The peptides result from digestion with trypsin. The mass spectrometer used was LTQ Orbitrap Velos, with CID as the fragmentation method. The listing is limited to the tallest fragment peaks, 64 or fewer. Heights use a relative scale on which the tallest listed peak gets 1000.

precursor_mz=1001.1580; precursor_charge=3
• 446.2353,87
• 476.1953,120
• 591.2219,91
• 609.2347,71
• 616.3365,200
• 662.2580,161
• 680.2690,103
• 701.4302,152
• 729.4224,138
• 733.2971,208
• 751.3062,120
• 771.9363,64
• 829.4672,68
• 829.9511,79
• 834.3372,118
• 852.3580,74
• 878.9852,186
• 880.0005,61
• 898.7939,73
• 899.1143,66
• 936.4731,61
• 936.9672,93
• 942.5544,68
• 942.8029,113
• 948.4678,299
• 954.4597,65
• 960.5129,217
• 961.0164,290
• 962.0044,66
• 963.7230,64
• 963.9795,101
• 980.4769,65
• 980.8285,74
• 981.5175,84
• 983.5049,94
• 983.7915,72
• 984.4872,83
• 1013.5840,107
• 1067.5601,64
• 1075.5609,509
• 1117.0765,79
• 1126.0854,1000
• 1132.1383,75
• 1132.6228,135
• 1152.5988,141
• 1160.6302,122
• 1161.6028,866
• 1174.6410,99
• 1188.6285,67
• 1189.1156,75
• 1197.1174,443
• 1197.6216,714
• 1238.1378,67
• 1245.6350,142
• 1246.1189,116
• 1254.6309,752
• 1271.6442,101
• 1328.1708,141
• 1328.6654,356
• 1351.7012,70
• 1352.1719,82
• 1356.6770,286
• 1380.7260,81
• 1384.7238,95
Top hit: GTMGFDAATETYVDMIQAGIIDPTKVTR, fairly high
Mods: none
Molecular formula: C130H209N33O44S2
Theoretical neutral mass: 3000.4573 Da
Precursor error: -1.7 ppm
Explained intensity: 72%
Bond coverage: 12 of 27
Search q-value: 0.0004
Stretches of unproven order: G1-T2, E10-T11, V13-D14, M15-D22, P23-R28
Explained peaks:
• 446.2353,87 <n/a>
• 476.1953,120 <b5-H2O>
• 591.2219,91 <b6-H2O>
• 609.2347,71 <b6>
• 616.3365,200 <n/a>
• 662.2580,161 <b7-H2O>
• 680.2690,103 <b7>
• 701.4302,152 <y6>
• 729.4224,138 <n/a>
• 733.2971,208 <b8-H2O>
• 751.3062,120 <b8>
• 771.9363,64 <y14^2>
• 829.4672,68 <n/a>
• 829.9511,79 <n/a>
• 834.3372,118 <b9-H2O>
• 852.3580,74 <b9>
• 878.9852,186 <y16^2>
• 880.0005,61 <n/a>
• 898.7939,73 <n/a>
• 899.1143,66 <n/a>
• 936.4731,61 <n/a>
• 936.9672,93 <n/a>
• 942.5544,68 <n/a>
• 942.8029,113 <n/a>
• 948.4678,299 <y26^3>
• 954.4597,65 <n/a>
• 960.5129,217 <y17^2>
• 961.0164,290 <y17^2 iso1>
• 962.0044,66 <n/a>
• 963.7230,64 <n/a>
• 963.9795,101 <n/a>
• 980.4769,65 <n/a>
• 980.8285,74 <n/a>
• 981.5175,84 <n/a>
• 983.5049,94 <n/a>
• 983.7915,72 <n/a>
• 984.4872,83 <n/a>
• 1013.5840,107 <n/a>
• 1067.5601,64 <n/a>
• 1075.5609,509 <y19^2>
• 1117.0765,79 <y20-H2O^2>
• 1126.0854,1000 <y20^2>
• 1132.1383,75 <n/a>
• 1132.6228,135 <n/a>
• 1152.5988,141 <y21-H2O^2>
• 1160.6302,122 <n/a>
• 1161.6028,866 <y21^2>
• 1174.6410,99 <n/a>
• 1188.6285,67 <n/a>
• 1189.1156,75 <n/a>
• 1197.1174,443 <y22^2>
• 1197.6216,714 <y22^2 iso1>
• 1238.1378,67 <n/a>
• 1245.6350,142 <y23-H2O^2>
• 1246.1189,116 <y23-NH3^2>
• 1254.6309,752 <y23^2>
• 1271.6442,101 <n/a>
• 1328.1708,141 <y24^2>
• 1328.6654,356 <y24^2 iso1>
• 1351.7012,70 <n/a>
• 1352.1719,82 <n/a>
• 1356.6770,286 <y25^2>
• 1380.7260,81 <n/a>
• 1384.7238,95 <n/a>